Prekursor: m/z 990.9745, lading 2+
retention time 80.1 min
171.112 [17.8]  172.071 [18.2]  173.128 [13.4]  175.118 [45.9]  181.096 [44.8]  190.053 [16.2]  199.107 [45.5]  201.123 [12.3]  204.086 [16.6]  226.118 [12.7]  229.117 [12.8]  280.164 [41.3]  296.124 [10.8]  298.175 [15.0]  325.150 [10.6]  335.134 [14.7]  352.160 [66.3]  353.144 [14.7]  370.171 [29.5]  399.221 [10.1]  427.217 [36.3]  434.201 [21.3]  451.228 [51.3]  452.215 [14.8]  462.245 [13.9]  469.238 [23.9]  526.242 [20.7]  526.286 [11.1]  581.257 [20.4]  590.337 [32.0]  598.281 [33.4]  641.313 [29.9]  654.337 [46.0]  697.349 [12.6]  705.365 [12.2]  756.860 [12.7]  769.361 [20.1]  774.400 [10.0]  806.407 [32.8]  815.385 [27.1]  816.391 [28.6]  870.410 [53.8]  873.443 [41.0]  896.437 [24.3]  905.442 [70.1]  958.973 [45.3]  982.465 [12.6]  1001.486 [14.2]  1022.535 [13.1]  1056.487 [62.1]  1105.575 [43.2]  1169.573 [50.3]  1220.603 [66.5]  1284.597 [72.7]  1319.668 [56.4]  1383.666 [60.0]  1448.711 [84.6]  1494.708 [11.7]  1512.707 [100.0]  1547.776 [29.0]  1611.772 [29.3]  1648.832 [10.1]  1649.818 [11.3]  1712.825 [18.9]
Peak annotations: y12-CH4SO at 1448.71 | y10 at 1284.60 | y15²⁺ at 905.44 | y10-CH4SO at 1220.60 | b4-H2O at 352.16 | y8 at 1056.49 | y11 at 1383.67 | y11-CH4SO at 1319.67 | y7 at 870.41 | b5-H2O at 451.23 | y9 at 1169.57 | y5 at 654.34 | y1 at 175.12 | internal-PT at 199.11 | parent-CH4SO²⁺ at 958.97 | internal-PT-H2O at 181.10 | y9-CH4SO at 1105.58 | internal-PTV-H2O at 280.16 | y15-CH4SO²⁺ at 873.44 | internal-PTVE at 427.22 | b6 at 598.28 | y7-CH4SO at 806.41 | y5-CH4SO at 590.34 | internal-PTVEVD at 641.31 | b4 at 370.17 | y13 at 1611.77 | y13-CH4SO at 1547.78 | y15-H2O²⁺ at 896.44 | b5 at 469.24 | y4 at 526.24 | b6-NH3 at 581.26 | y6 at 769.36 | y14 at 1712.83 | b2 at 172.07 | internal-PT-CO at 171.11 | internal-PTV at 298.18 | b5-NH3 at 452.22 | b4-NH3 at 353.14 | y4-CH4SO at 462.25 | internal-TV-CO at 173.13 | internal-VE at 229.12 | b14²⁺ at 756.86 | b7 at 697.35 | parent-NH3²⁺ at 982.47 | internal-TV at 201.12 | y6-CH4SO at 705.37 | b14-H2O at 1494.71 | internal-PTVEV at 526.29 | y14-CH4SO at 1648.83
First choice: GNPTVEVDLWTDKGM(+15.99)FR, probability 99%
Elemental formula: C87H133N23O28S | Intensity explained: 84% | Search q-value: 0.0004 | Precursor neutral mass: 1979.934 Da

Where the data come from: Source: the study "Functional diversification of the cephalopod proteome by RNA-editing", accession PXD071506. The study covers Homo sapiens and Doryteuthis pealeii. Peptides were generated by digestion with trypsin. Instrument = Orbitrap Exploris 480; fragmentation = HCD.